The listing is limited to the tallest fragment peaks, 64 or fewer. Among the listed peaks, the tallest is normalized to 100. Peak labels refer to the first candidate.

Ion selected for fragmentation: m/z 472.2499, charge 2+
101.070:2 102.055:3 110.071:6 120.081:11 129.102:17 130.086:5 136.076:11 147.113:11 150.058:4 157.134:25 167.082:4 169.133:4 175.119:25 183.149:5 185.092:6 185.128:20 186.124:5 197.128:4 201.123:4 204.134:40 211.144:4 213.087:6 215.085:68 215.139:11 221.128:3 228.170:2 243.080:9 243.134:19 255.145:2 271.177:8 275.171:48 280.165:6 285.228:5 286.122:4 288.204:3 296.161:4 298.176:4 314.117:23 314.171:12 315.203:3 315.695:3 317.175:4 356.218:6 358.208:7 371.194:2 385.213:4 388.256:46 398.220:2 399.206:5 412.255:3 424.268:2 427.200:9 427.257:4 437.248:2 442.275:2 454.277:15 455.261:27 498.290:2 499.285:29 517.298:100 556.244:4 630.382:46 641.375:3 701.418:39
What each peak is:
147.113,y1
204.134,y2
275.171,y3
388.256,y4
517.298,y5
630.382,y6
315.695,y6 2+
701.418,y7
243.080,b2
314.117,b3
427.200,b4
556.244,b5
129.102,y1-H2O
130.086,y1-NH3
186.124,y2-H2O
499.285,y5-H2O
215.085,a2
286.122,a3
399.206,a4
157.134,internal AL-CO
185.128,internal AL
215.139,internal LE-CO
243.134,internal LE
296.161,internal ALE-H2O
314.171,internal ALE
356.218,internal LEL
371.194,internal ELAG
427.257,internal ALEL
102.055,immonium E
Best candidate: C[Pyro-carbamidomethyl]VALELAGK
Estimated confidence: moderate
Next best: nothing close
Neutral mass: 942.485 Da

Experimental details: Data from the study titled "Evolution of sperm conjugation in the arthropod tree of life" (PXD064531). Conditions of this sample: organism: Cuerna striata; material: spermatostyles (pooled from several males); extract: SDS-PAGE gel slice, in-gel tryptic digest; fraction: gel slice 3. The proteins had been digested by trypsin. The measurements were made on Orbitrap Fusion Lumos.